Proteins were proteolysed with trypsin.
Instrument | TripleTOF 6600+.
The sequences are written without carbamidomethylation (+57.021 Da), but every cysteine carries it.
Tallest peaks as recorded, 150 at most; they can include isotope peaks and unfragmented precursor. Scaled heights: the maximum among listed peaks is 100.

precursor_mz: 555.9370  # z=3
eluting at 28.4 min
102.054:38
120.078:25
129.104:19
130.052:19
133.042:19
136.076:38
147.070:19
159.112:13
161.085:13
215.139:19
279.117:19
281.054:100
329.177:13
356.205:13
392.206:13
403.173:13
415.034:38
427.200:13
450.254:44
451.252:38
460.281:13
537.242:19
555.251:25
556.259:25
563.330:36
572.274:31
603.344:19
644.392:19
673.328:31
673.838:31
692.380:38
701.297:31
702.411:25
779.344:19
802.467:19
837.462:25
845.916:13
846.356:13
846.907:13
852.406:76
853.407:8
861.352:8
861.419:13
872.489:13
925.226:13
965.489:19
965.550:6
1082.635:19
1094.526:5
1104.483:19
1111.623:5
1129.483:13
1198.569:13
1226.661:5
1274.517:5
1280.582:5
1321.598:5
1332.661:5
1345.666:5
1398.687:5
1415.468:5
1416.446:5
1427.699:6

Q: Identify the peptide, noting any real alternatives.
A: ELSNQELCELFQR
Assignment confidence: 0.99

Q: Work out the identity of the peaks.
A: 102.054 (a1), 120.078 (immonium F), 133.042 (immonium C(cam)), 215.139 (a2), 450.254 (y3), 563.330 (y4), 572.274 (b5), 692.380 (y5), 701.297 (b6), 852.406 (y6), 853.407 (y6 M+1), 965.489 (y7), 1094.526 (y8)

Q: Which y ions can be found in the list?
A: y3, y4, y5, y6, y7 and y8.

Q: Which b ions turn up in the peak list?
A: b5 and b6.

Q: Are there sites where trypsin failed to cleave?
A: Zero.